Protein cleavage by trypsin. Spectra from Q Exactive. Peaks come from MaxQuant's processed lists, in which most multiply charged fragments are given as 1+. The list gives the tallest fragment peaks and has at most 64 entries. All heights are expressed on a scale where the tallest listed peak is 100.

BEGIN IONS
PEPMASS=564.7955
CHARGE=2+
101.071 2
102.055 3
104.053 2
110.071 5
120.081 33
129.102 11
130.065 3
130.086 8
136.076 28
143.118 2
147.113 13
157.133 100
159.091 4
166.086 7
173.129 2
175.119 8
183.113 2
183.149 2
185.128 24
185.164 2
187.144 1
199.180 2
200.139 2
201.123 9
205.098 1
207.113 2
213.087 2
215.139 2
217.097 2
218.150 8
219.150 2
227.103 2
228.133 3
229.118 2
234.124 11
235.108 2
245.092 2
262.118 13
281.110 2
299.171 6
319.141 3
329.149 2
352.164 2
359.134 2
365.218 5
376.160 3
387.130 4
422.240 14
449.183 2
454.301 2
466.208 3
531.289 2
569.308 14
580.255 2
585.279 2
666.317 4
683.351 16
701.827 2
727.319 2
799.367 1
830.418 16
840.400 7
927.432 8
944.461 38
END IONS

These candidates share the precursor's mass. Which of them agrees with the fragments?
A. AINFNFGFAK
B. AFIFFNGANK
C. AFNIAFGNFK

Answer: A
Series b and y, matched ions: 10 for A, 1 for B and 2 for C.

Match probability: 99%
Assigned peaks:
- imm F, 120.081
- y1-H2O, 129.102
- y1-NH3, 130.086
- y1, 147.113
- a2, 157.133
- b2, 185.128
- y2-H2O, 200.139
- y2-NH3, 201.123
- int(FG), 205.098
- y2, 218.150
- int(IN), 228.133
- int(NF-CO), 234.124
- int(NF), 262.118
- b3, 299.171
- int(NFG), 319.141
- int(FGF), 352.164
- y3, 365.218
- int(NFN), 376.160
- y4, 422.240
- int(FNFG), 466.208
- y5, 569.308
- y6-NH3, 666.317
- y6, 683.351
- y7, 830.418
- y8-NH3, 927.432
- y8, 944.461